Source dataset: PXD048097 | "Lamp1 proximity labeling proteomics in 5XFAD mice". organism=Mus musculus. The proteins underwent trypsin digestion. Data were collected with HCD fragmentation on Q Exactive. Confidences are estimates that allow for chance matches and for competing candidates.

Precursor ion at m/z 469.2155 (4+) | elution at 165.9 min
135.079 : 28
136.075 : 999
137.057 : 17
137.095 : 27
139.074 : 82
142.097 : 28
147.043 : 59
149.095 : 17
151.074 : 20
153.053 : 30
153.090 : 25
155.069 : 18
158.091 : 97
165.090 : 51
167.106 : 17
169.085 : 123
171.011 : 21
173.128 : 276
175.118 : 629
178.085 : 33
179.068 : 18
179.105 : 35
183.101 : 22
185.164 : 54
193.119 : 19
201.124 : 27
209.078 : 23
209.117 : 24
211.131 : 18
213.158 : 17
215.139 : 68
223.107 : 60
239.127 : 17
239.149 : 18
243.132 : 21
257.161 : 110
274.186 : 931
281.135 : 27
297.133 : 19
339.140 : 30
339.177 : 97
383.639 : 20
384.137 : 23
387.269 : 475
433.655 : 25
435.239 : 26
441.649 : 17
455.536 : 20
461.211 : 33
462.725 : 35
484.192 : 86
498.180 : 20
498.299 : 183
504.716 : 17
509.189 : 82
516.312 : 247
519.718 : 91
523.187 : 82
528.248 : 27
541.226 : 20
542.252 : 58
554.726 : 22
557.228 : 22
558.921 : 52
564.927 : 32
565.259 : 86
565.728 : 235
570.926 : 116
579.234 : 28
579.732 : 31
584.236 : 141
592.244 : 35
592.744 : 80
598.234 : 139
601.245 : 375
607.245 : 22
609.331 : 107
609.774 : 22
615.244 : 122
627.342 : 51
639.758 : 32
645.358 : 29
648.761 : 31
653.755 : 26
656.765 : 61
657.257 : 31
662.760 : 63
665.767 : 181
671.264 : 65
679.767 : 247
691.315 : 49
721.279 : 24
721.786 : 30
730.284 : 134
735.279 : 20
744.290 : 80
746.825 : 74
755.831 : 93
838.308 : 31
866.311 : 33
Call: YSLEYYMGLAEELVR, carrying a potassium ion in place of a proton (+37.956 Da) at an undetermined site, probability 90%
Fragment annotation:
ion	m/z
y1	175.118
y2	274.186
y3	387.269
y4	516.312
y8²⁺	462.725
y9²⁺	528.248
y10²⁺	609.774
y11²⁺	691.315
y12²⁺	755.831
y1-NH3	158.091
y2-NH3	257.161
y4-H2O	498.299
y12-H2O²⁺	746.825
a2	223.107
internal-SL-CO	173.128
internal-LV-CO	185.164
internal-SL	201.124
internal-LV	213.158
internal-LE-CO	215.139
internal-LE	243.132
imm(Y)	136.075